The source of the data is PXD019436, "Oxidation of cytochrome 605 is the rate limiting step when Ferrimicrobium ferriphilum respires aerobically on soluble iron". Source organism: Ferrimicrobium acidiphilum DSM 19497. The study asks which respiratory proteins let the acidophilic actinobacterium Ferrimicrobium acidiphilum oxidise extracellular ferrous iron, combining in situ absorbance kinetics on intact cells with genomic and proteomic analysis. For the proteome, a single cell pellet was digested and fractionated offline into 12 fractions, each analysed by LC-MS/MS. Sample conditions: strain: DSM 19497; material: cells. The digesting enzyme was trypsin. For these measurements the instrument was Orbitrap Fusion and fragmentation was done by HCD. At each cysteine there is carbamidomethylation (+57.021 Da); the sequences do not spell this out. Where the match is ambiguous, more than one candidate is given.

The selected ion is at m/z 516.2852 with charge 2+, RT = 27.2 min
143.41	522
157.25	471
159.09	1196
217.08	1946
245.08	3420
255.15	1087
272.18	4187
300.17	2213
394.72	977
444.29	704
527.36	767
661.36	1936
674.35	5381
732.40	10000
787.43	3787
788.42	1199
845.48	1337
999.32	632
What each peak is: imm W at 159.09; a2 at 272.18; b2 at 300.17; y7 at 661.36; y8 at 732.40; y9 at 845.48
Leading candidate: WLAASSGALR - very likely, 90%
Share of listed intensity explained: 50% | Cleavages seen: 3 of 9 | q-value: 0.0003 | Order not shown by the fragments: A4-R10